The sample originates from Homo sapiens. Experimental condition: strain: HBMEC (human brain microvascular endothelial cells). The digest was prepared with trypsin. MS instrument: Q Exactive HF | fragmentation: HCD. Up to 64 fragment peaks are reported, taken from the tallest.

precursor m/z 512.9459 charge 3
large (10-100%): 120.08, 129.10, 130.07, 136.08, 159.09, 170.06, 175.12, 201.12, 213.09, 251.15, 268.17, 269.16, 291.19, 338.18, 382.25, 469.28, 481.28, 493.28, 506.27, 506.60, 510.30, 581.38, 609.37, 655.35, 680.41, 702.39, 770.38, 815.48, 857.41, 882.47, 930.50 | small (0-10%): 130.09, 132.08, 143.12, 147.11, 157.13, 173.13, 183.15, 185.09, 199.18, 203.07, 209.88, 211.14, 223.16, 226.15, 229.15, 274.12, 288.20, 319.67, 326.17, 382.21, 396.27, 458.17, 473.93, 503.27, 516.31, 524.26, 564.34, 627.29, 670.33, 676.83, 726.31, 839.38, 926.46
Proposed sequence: KPGINVASDWSIHL
Match confidence: 99%
Modifications: none | Monoisotopic mass: 1535.8096 Da | Share of listed intensity explained: 60% | Taxon: Homo sapiens | Specificity: one end was not made by the enzyme
Fragment ions: 159.09 imm W, 173.13 internal-SI-CO, 201.12 internal-SI, 203.07 internal-SD, 226.15 b2, 251.15 y2-H2O, 268.17 internal-PGI, 269.16 y2, 274.12 internal-WS, 338.18 internal-SIH, 382.21 internal-PGIN, 382.25 y3, 396.27 b4, 469.28 y4, 481.28 internal-PGINV, 493.28 b5-NH3, 510.30 b5, 581.38 a6, 609.37 b6, 655.35 y5, 680.41 b7, 770.38 y6, 857.41 y7, 882.47 b9